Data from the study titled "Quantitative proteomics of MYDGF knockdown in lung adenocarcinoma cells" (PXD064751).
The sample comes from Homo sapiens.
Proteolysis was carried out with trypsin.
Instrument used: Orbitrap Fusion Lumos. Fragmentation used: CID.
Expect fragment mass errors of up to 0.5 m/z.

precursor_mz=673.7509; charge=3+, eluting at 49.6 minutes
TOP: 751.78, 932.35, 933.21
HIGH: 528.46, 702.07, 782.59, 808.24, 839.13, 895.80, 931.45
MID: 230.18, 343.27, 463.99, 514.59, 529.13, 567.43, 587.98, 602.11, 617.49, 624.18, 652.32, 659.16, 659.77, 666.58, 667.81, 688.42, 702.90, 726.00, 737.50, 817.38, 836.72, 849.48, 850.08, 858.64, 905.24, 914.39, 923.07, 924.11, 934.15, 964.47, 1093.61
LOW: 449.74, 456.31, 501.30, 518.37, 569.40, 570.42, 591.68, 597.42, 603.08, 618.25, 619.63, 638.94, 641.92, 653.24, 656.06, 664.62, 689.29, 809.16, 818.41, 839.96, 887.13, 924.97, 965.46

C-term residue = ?
Arginine, i.e. R.

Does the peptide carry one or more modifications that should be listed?
Yes, record a TMT 6/10/11-plex tag on the N-terminus and a TMT 6/10/11-plex tag on K4.

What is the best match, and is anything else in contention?
[TMT6plex]-LLLK[TMT6plex]EFEAVLTER (99%)

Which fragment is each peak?
b1 (343.27), b2 (456.31), b4++ (463.99), y4-NH3 (501.30), y4 (518.37), b5++ (528.46), b3 (569.40), b6++ (602.11), y5 (617.49), b7++ (666.58), y6 (688.42), y6 isotope (689.29), b8++ (702.07), y10++ (726.00), b9++ (751.78), y11++ (782.59), b10++ (808.24), y7 (817.38), y7 isotope (818.41), y12++ (839.13), b11-H2O++ (849.48), b11++ (858.64), b12++ (923.07), y8 (964.47), y8 isotope (965.46), y9 (1093.61)

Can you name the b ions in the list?
b1, b2, b3, b4, b5, b6, b7, b8, b9, b10, b11 and b12.

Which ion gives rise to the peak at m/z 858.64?
The peak at m/z 858.64 is b11++: the first 11 residues (LLLKEFEAVLT), charge 2+.